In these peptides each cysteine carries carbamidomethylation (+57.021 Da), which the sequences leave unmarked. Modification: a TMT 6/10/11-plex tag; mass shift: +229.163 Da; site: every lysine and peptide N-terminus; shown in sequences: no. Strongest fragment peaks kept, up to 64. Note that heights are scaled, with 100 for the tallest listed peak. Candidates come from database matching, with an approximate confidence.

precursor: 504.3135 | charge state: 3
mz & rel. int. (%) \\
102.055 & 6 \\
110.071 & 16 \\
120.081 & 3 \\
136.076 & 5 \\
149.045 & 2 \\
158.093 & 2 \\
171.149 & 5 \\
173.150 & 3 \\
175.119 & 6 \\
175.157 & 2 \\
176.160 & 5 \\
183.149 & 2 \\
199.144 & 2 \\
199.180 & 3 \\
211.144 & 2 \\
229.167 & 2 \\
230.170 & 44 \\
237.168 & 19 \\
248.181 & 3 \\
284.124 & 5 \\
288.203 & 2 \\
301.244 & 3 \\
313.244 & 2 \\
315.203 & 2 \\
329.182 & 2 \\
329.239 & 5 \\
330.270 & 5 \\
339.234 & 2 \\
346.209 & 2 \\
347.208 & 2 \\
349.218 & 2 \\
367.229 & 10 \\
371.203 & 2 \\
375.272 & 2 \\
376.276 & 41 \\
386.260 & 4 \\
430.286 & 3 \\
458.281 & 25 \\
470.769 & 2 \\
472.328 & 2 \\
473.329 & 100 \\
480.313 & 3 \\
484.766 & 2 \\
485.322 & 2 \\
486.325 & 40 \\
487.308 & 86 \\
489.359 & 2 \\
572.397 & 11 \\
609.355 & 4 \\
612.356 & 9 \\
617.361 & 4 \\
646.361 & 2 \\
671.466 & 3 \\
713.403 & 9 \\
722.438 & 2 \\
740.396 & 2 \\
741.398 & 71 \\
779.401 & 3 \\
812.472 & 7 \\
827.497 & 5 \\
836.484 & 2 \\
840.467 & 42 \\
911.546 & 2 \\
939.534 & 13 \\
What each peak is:
m/z 376.276: y1 +K
m/z 473.329: y2 +P
m/z 237.168: y2^2
m/z 572.397: y3 +V
m/z 671.466: y4 +V
m/z 329.239: b1 +V
m/z 458.281: b2 +E
m/z 612.356: b4 +PG
m/z 741.398: b5 +E
m/z 840.467: b6 +V
m/z 939.534: b7 +V
m/z 301.244: a1
m/z 430.286: a2
m/z 713.403: a5
m/z 812.472: a6
m/z 911.546: a7
m/z 171.149: internal-VV-CO
m/z 199.144: internal-VV
m/z 284.124: internal-EPG
m/z 102.055: imm(E)
m/z 230.170: cleaved tag
Likeliest peptide: VEPGEVVVPK
How sure: confident, 99%
Monoisotopic mass: 1509.9172 Da | Mass error: +1.0 ppm | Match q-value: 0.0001 | From protein: Poly [ADP-ribose] polymerase 1 (Parp1, P27008) | Residues: 488-497 | Organism: Rattus norvegicus | Observed mass: 1509.919 Da | Order not shown by the fragments: P3-G4

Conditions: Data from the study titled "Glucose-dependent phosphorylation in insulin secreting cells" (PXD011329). The sample originates from Rattus norvegicus. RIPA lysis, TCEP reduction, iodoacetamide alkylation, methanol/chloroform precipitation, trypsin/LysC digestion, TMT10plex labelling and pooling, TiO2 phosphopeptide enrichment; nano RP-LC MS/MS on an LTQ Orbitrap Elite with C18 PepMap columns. Recorded for this sample: strain: INS-1E; material: cell lysate; medium: Krebs-Ringer bicarbonate HEPES buffer; multiplexed conditions: high glucose 16.7 mM and low glucose 2.5 mM at 5, 30 and 60 min. Cleavage enzyme: trypsin. Analysis was carried out on LTQ Orbitrap Elite.